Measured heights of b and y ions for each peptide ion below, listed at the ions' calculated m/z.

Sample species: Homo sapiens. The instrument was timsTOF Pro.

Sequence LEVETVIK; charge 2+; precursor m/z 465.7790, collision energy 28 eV
(243.134 100) [b2]|(260.197 47) [y2]|(342.202 49) [b3]
(460.313 19) [y4]|(572.293 34) [b5]|(589.356 53) [y5]
(688.424 76) [y6]|(817.467 63) [y7]

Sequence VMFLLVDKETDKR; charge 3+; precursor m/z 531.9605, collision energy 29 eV
(231.116 37) [b2]|(303.214 37) [y2]|(378.185 17) [b3]
(446.230 30) [y7++]|(491.269 11) [b4]|(495.764 100) [y8++]
(552.306 25) [y9++]|(604.353 13) [b5]|(608.848 73) [y10++]
(648.331 21) [y5]|(682.383 33) [y11++]|(747.903 20) [y12++]
(776.426 36) [y6]|(891.453 37) [y7]|(990.521 33) [y8]
(1103.605 25) [y9]|(1216.690 14) [y10]

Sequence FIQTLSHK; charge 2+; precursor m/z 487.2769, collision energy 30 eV
(284.172 48) [y2]|(371.204 34) [y3]|(389.218 46) [b3]
(484.288 67) [y4]|(585.336 100) [y5]|(713.394 66) [y6]
(826.478 87) [y7]

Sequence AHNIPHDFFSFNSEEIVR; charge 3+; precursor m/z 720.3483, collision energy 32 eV
(274.187 38) [y2]|(323.146 84) [b3]|(366.698 100) [y6++]
(393.188 88) [b7++]|(436.230 59) [b4]|(516.314 74) [y4]
(540.257 41) [b9++]|(583.773 98) [b10++]|(645.357 55) [y5]
(657.307 58) [b11++]|(732.389 36) [y6]|(785.369 35) [b7]
(822.365 17) [b14++]|(846.432 52) [y7]|(862.407 48) [y14++]
(886.887 38) [b15++]|(918.949 59) [y15++]|(975.971 46) [y16++]
(993.500 26) [y8]|(1079.506 48) [b9]|(1080.532 26) [y9]
(1227.600 6) [y10]|(1374.669 16) [y11]

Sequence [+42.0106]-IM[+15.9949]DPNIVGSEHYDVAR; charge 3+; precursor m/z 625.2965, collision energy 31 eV
(345.224 88) [y3]|(460.251 49) [y4]|(566.773 52) [y10++]
(623.315 100) [y5]|(680.336 98) [y12++]|(728.863 38) [y13++]
(760.374 66) [y6]|(859.894 46) [y15++]|(889.416 50) [y7]
(976.448 65) [y8]|(1033.470 46) [y9]|(1132.538 48) [y10]

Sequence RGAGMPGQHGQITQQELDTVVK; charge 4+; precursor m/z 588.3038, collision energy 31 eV
(446.714 100) [b9++]|(473.229 47) [b5]|(475.225 95) [b10++]
(539.254 92) [b11++]|(561.324 36) [y5]|(595.796 58) [b12++]
(646.320 90) [b13++]|(674.408 19) [y6]|(710.349 95) [b14++]
(755.362 64) [b8]|(774.378 65) [b15++]|(803.451 73) [y7]
(862.452 52) [y15++]|(892.421 49) [b9]|(931.509 45) [y8]
(1059.568 43) [y9]

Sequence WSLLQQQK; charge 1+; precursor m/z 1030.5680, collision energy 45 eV
(403.230 100) [y3]|(500.287 44) [b4]|(628.345 83) [b5]
(644.373 48) [y5]|(757.457 22) [y6]|(884.462 28) [b7]

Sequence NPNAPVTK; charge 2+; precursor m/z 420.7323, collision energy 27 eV
(248.160 87) [y2]|(444.282 100) [y4]|(515.319 78) [y5]
(629.362 90) [y6]|(726.414 87) [y7]

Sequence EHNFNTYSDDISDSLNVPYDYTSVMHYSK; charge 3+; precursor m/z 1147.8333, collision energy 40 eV
(397.208 62) [y3]|(534.267 59) [y4]|(665.308 32) [y5]
(743.311 44) [b6]|(745.835 75) [y12++]|(906.374 20) [b7]
(952.448 46) [y16++]|(1167.533 100) [y20++]|(1336.544 57) [b11]
(1490.662 40) [y12]|(1531.174 53) [y26++]|(1604.677 59) [b27++]

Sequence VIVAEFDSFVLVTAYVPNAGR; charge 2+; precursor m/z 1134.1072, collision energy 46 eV
(383.265 100) [b4]|(514.273 93) [y5]|(613.342 72) [y6]
(659.376 34) [b6]|(774.403 59) [b7]|(776.405 44) [y7]
(847.442 77) [y8]|(861.435 56) [b8]|(948.490 67) [y9]
(1008.504 62) [b9]|(1047.558 63) [y10]|(1107.572 63) [b10]
(1160.642 40) [y11]|(1220.656 39) [b11]|(1259.711 66) [y12]
(1319.725 85) [b12]|(1420.772 50) [b13]